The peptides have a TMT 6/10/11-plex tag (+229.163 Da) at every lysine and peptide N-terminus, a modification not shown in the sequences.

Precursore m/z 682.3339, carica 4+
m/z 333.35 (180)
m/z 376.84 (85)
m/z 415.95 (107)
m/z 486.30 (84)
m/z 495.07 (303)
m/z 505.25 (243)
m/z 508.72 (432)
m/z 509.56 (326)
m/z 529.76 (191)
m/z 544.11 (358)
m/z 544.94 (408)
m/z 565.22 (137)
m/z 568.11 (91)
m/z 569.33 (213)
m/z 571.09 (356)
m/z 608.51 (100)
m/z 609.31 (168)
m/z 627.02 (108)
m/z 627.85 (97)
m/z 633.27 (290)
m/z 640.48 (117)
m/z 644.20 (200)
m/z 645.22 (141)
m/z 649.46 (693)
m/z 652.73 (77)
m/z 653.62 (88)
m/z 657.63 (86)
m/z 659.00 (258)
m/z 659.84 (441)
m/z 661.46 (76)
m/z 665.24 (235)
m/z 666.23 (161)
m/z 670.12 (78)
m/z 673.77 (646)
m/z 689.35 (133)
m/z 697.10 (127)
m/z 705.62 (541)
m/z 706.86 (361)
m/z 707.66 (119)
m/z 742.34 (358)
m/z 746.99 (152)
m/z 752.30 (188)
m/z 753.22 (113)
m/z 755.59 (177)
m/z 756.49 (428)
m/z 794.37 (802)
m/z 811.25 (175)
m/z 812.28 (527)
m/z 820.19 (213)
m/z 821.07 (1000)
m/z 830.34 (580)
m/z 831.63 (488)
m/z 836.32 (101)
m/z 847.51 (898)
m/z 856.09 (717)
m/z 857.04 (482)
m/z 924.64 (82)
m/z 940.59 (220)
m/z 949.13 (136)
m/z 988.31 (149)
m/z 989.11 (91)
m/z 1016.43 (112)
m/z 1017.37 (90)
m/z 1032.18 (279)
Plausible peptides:
#1 VDAEWWAETLRPYQSPFMDR: firm, 99%
Formula: C122[13C]4H181N30[15N]O35S
Theoretical neutral mass: 2725.3162 Da
Precursor error: -3.5 ppm
Explained intensity: 28%
Backbone bonds with an ion: 8 of 19
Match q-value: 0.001
Protein match: DNA repair protein complementing XP-C cells (XPC, Q01831)
Position in protein: 598-617
Order taken from the database: V1-E4, A7-T9, L10-R11, P12-Q14, F17-R20
Identified fragments: {"y5++": 333.35, "y6++": 376.84, "y4": 568.11, "y14+++ or y9++": 571.09, "y15+++": 633.27, "b4": 644.20, "y5": 665.24, "y11++": 705.62, "y6": 752.30, "y6 13C": 753.22, "b11++": 794.37, "b5": 830.34, "y14++": 856.09, "y15++": 949.13, "b14++": 988.31, "b6": 1016.43, "b6 13C": 1017.37}

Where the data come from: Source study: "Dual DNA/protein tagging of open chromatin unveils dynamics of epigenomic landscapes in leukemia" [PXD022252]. Biological source: Homo sapiens. The sample: material: nuclear lysate; extract: streptavidin enrichment of biotin-tagged chromatin proteins. The digesting enzyme was trypsin. Fragmentation by CID; spectra measured on LTQ Orbitrap. The fragment scans are low resolution (about ±0.5 m/z).